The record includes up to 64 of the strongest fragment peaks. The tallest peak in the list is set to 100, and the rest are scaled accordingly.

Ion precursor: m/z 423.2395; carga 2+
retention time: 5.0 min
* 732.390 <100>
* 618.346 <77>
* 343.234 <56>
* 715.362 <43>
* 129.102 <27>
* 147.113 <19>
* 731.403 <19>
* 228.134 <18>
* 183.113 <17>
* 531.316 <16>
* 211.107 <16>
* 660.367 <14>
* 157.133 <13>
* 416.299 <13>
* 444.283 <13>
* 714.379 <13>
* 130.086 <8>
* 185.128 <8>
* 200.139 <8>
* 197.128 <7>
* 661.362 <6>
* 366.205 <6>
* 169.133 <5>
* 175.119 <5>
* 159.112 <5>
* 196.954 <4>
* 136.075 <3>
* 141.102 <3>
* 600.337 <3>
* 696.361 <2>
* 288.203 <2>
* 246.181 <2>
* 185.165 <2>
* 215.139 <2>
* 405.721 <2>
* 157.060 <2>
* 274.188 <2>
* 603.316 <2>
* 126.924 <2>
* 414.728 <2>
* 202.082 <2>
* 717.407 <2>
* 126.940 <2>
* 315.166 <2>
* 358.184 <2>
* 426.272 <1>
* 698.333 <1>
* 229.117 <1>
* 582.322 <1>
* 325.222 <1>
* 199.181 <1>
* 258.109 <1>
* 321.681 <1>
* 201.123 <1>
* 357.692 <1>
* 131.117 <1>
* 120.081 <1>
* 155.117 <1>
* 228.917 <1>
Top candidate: INSSTPVK (99%)
Monoisotopic mass: 844.4654 Da
Error: -1.2 ppm
Cleavages seen: 7 of 7
From protein: NAD(P)(+)--arginine ADP-ribosyltransferase (Rab1A, A0A2B4SBD0)
Observed mass: 844.464 Da
Fragment matches: y1 = 147.113; y2 = 246.181; y3 = 343.234; y4 = 444.283; y5 = 531.316; y6 = 618.346; y7 = 732.390; b2 = 228.134; b3 = 315.166; y1-H2O = 129.102; y1-NH3 = 130.086; y3-H2O = 325.222; y4-H2O = 426.272; y6-H2O = 600.337; y7-H2O = 714.379; y7-NH3 = 715.362; y7-H2O++ = 357.692; y7-NH3++ = 358.184; b2-NH3 = 211.107; a2 = 200.139; parent-NH3++ = 414.728; int PV-CO = 169.133; int PV = 197.128; int NS = 202.082

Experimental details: Material from Stylophora pistillata was analysed. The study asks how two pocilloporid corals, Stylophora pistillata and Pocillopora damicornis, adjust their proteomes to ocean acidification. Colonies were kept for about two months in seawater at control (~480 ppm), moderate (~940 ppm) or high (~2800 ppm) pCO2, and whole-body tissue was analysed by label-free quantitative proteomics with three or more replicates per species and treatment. Conditions of this sample: material: whole body tissue; treatment: seawater pCO2 ~940 ppm; time: 62 days; medium: seawater at 28 C; method: Q Exactive HF, label-free. Digestion: trypsin. Dissociation method: HCD.